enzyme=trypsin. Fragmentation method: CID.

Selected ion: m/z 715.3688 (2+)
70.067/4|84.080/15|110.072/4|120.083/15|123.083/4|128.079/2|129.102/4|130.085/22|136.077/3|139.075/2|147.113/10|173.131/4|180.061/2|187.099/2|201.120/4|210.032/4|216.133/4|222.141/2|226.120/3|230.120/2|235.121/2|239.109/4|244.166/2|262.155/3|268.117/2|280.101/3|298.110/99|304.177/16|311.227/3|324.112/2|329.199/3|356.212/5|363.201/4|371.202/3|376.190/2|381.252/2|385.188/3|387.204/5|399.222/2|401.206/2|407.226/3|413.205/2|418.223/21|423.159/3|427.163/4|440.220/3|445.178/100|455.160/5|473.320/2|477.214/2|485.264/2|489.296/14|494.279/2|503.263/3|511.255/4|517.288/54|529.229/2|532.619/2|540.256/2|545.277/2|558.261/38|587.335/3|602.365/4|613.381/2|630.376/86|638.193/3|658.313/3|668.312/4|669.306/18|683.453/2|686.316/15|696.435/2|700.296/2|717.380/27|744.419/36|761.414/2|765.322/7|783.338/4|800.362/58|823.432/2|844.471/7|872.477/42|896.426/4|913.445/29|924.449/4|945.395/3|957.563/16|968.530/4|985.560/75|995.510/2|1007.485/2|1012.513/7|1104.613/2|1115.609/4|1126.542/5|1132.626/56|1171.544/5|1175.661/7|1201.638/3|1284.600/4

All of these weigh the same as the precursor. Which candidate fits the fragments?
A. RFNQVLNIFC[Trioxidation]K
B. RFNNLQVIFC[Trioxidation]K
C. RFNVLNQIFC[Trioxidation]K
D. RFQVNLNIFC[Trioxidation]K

It's C: RFNVLNQIFC[Trioxidation]K. Matched b and y ion counts: 11 for A, 12 for B, 16 for C and 9 for D.

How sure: 90%
Fragment assignments:
445.178 → y3
298.110 → y2
630.376 → b5
985.560 → b8
800.362 → y6
1132.626 → b9
517.288 → b4
872.477 → b7
558.261 → y4
744.419 → b6
913.445 → y7
130.085 → y1-NH3
418.223 → b3
304.177 → b2
957.563 → a8
84.080 → Imm-K-NH3
120.083 → Imm-F
686.316 → y5
489.296 → a4
147.113 → y1
1012.513 → y8
968.530 → b8-NH3
783.338 → y6-NH3
896.426 → y7-NH3
129.102 → y1-H2O
427.163 → y3-H2O
1115.609 → b9-NH3
503.263 → internal-NQIF